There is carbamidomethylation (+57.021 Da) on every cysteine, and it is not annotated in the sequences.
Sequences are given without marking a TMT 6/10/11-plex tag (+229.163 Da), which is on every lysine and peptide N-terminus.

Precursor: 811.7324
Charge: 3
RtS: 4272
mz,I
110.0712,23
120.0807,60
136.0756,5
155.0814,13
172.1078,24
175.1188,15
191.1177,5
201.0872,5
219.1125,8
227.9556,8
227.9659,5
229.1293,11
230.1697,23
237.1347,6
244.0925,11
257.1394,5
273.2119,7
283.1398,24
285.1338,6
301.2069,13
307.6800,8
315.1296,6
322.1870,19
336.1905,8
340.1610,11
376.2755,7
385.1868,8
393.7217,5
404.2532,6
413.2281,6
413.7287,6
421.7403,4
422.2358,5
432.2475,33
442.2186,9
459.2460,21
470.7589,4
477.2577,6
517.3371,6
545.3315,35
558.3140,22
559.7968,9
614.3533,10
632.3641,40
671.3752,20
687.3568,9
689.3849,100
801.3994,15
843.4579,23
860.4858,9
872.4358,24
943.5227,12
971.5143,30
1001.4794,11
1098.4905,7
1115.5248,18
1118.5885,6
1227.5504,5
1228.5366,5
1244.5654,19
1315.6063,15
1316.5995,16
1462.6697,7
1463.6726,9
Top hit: AMLSGPGQFAENEANEVHFR
Chance of being right: 0.99
PTMs: only the fixed ones
Elemental formula: C103[13C]4H162N29[15N]O33S
Matched intensity: 84%
Taxon: Drosophila melanogaster
Stretches of unproven order: P6-G7
Explained peaks: 110.07: imm. H | 120.08: imm. F | 155.08: int GP | 175.12: y1 | 191.12: int FA-CO | 201.09: int AE | 219.11: int FA | 230.17: whole tag | 237.13: int VH | 244.09: int EN | 257.14: int HF-CO | 273.21: a1 | 283.14: int PGQ | 285.13: int HF | 301.21: b1 | 315.13: int AEN | 322.19: y2 | 340.16: int GPGQ | 404.25: a2 | 432.25: b2 | 442.22: y3-NH3 | 459.25: y3 | 517.34: a3 | 545.33: b3 | 558.31: y4 | 614.35: b4-H2O | 632.36: b4 | 671.38: b5-H2O | 687.36: y5 | 689.38: b5 | 801.40: y6 | 843.46: b7 | 872.44: y7 | 943.52: a8 | 971.51: b8 | 1001.48: y8 | 1098.49: y9-NH3 | 1115.52: y9 | 1118.59: b9 | 1244.57: y10 | 1315.61: y11 | 1316.60: y11 M+1 | 1462.67: y12 | 1463.67: y12 M+1

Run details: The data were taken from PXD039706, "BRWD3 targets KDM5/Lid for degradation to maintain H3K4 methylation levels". Sample origin: Drosophila melanogaster. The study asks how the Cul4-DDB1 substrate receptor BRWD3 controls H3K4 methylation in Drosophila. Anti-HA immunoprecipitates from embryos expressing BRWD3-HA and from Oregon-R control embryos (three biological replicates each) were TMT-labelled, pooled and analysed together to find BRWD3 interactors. Sample conditions: material: embryos; time: 18-24 h after egg laying; extract: anti-HA immunoprecipitation; mixed conditions: BRWD3-HA IP and Oregon-R control IP, 3 replicates each. The digestion used trypsin. The peptide ions were fragmented by HCD; the mass spectrometer was Orbitrap Fusion.